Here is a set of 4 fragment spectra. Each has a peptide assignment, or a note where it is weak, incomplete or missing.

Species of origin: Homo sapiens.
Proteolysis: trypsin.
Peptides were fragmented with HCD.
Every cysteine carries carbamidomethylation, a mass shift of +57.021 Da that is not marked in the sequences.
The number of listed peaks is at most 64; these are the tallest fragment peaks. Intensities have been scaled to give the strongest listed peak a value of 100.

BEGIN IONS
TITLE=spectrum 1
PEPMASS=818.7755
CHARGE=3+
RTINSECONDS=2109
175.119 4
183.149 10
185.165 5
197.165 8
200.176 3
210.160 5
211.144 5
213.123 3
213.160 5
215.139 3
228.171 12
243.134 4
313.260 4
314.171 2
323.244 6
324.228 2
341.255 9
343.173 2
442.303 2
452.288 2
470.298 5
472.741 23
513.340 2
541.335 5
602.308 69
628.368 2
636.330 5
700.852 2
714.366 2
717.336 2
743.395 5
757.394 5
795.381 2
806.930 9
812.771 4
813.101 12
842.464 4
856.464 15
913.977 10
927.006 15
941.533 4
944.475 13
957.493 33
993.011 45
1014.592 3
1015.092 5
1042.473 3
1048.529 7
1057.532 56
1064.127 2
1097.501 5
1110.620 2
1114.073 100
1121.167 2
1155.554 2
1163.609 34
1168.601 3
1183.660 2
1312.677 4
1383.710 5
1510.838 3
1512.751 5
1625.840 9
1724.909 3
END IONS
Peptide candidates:
  KVIEASDVVLEVLDARDPLGCR - 99%
Ion assignments:
175.119  y1
185.165  int VI-CO
200.176  a2
210.160  b2-H2O
211.144  b2-NH3
213.160  int VI
215.139  int IE-CO
228.171  b2
243.134  int IE
313.260  a3
314.171  int IEA
323.244  b3-H2O
324.228  b3-NH3
341.255  b3
343.173  int DAR
442.303  a4
452.288  b4-H2O
470.298  b4
472.741  y8++
513.340  a5
541.335  b5
602.308  y5
628.368  b6
636.330  y11++
700.852  y12++
717.336  y6
743.395  b7
757.394  y13++
806.930  y14++
812.771  parent-H2O+++
813.101  parent-NH3+++
842.464  b8
856.464  y15++
913.977  y16++
927.006  b17++
941.533  b9
944.475  y8
957.493  y17++
993.011  y18++
1042.473  y9-NH3
1048.529  y19-H2O++
1057.532  y19++
1114.073  y20++
1155.554  y10-NH3
1163.609  y21++
1183.660  b11
1510.838  b14

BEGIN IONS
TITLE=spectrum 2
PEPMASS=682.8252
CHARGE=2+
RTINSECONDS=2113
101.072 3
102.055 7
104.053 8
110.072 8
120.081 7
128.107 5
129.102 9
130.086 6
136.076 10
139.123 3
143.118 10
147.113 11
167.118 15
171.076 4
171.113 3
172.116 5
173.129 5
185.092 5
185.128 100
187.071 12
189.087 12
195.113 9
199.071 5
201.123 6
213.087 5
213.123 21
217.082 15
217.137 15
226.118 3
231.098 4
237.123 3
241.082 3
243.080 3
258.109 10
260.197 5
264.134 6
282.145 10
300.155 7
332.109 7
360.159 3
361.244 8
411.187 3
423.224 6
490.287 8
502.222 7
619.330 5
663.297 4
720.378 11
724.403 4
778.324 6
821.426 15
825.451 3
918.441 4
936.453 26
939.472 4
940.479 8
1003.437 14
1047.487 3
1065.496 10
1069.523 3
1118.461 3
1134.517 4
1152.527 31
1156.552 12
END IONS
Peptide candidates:
  [+42.0106]-GLSEDTTEETLK - 99%
Ion assignments:
102.055  immonium E
129.102  y1-H2O
130.086  y1-NH3
147.113  y1
173.129  int LS-CO
185.128  a2
189.087  int SE-CO
195.113  b2-H2O
199.071  int SE-H2O
201.123  int LS
213.087  int TE-H2O
213.123  b2
217.082  int SE
231.098  int TE
260.197  y2
282.145  b3-H2O
300.155  b3
332.109  int SED
361.244  y3
411.187  b4-H2O
490.287  y4
619.330  y5
720.378  y6
821.426  y7
918.441  y8-H2O
936.453  y8
1047.487  y9-H2O
1065.496  y9
1134.517  y10-H2O
1152.527  y10

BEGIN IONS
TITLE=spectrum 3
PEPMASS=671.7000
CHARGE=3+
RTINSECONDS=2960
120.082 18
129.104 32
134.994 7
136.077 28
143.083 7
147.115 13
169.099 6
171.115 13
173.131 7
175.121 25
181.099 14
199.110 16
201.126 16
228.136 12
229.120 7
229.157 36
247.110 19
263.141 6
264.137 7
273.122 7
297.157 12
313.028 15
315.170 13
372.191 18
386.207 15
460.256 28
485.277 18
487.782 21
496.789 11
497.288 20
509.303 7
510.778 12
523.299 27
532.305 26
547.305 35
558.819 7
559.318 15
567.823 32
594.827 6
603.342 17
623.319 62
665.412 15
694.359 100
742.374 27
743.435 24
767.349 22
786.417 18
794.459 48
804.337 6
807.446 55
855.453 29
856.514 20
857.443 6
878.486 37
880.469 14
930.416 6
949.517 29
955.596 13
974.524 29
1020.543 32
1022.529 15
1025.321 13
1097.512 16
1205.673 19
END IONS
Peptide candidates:
  [+42.0106]-VLPIINEATAAAIAYGLDR - 90%
Ion assignments:
136.077  immonium Y
175.121  y1
273.122  y2-NH3
315.170  int ATAA
386.207  y3-NH3
460.256  y4
510.778  y10++
623.319  y5
694.359  y6
807.446  y7
878.486  y8
949.517  y9
1020.543  y10

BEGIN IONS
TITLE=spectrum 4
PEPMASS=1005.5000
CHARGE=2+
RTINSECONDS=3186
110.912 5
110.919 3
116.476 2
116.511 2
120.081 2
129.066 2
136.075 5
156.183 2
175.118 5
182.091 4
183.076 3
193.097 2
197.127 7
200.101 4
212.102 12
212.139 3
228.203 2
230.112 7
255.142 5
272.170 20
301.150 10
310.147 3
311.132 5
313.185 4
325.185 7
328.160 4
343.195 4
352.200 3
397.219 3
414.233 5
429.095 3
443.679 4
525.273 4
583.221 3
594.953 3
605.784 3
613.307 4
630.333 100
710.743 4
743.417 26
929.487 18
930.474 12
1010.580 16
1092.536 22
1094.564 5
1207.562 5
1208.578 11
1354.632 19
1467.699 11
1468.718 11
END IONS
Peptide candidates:
  LTQAQ[+0.9840]IFDYGEIPNFPR - 75%
  LTQAQIFDYGEIPNFPR with an M+1 precursor - 25%
Ion assignments (first sequence):
120.081  immonium F
136.075  immonium Y
175.118  y1
197.127  b2-H2O
200.101  int QA
212.102  int PN
230.112  int TQ
255.142  y2-NH3
272.170  y2
301.150  int TQA
325.185  b3-H2O
343.195  b3
414.233  b4
613.307  y5-NH3
630.333  y5
743.417  y6
929.487  y8
1092.536  y9
1207.562  y10
1354.632  y11